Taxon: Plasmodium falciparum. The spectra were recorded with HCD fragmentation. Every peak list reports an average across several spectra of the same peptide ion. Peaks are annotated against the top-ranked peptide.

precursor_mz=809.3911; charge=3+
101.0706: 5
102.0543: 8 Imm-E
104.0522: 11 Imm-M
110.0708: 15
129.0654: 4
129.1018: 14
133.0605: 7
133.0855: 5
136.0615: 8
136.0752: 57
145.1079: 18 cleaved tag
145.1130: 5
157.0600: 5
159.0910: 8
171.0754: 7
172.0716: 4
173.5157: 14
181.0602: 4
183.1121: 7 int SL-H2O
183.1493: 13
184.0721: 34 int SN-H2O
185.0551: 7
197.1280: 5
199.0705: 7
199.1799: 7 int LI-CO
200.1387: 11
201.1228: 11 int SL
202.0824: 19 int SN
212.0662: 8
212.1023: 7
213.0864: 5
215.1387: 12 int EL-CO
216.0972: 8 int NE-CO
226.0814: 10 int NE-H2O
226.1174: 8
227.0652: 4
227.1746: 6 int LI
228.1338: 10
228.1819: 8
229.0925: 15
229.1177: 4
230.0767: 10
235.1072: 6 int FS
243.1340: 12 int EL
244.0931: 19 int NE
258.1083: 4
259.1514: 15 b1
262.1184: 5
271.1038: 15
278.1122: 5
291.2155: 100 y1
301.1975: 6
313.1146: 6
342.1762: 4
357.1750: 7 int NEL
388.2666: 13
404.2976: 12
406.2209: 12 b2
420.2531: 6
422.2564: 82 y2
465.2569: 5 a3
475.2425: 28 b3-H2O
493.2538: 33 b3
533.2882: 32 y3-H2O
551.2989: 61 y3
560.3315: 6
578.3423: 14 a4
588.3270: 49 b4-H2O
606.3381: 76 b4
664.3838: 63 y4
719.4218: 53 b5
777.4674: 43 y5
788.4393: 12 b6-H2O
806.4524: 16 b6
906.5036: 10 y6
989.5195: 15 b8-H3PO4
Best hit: (itraq4)-NFSLISNS(ph)MTSNELLEMK(itraq4)
Posterior probability: 70%
Other contenders: (itraq4)-NFSLISNSMTS(ph)NELLEMK(itraq4), 15%; (itraq4)-NFSLISNSMT(ph)SNELLEMK(itraq4), 15%
Same sequence; the site is what is uncertain.